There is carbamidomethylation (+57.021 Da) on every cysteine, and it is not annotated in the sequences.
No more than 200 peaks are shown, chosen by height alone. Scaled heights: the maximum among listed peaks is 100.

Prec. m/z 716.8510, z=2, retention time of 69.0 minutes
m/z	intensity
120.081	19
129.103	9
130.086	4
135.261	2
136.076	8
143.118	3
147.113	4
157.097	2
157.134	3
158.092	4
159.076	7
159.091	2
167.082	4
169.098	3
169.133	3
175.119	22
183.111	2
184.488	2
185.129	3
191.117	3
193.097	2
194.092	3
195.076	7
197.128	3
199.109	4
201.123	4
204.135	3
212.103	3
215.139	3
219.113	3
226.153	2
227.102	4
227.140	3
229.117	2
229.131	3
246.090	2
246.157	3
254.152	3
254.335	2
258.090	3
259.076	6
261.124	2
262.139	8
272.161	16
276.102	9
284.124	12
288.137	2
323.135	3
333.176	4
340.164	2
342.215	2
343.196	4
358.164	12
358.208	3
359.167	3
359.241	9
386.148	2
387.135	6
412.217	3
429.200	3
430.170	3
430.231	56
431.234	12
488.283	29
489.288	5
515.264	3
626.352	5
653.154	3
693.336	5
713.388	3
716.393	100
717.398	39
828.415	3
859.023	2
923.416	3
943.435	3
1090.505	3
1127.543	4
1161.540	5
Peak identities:
147.11  y1 +K
262.14  y2 +D
333.18  y3 +A
430.23  y4 +P
626.35  y6 +PV
713.39  y7 +S
828.42  y8 +D
943.44  y9 +D
1090.51  y10 +F
1161.54  y11 +A
159.08  b2 +TG
272.16  b3 +I
343.20  b4 +A
129.10  y1-H2O
130.09  y1-NH3
412.22  y4-H2O
254.15  b3-H2O
284.12  int. PAD
120.08  imm(F)
431.23  y4 isotope
Suggested sequence: TGIAFDDSPVPADK (confidence 99%)
Precursor mass error: -0.5 ppm
Share of listed intensity explained: 32%
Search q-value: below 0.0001
Source protein: Long-chain fatty acid transport protein (fadL, B4EZH7)
Stretches of unproven order: T1-G2, P9-V10

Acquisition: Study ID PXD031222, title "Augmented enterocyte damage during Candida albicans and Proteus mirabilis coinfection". The study covers Candida albicans and Proteus mirabilis HI4320. The protein sample was treated with trypsin for digestion. Tandem mass spectra were obtained on Q Exactive HF.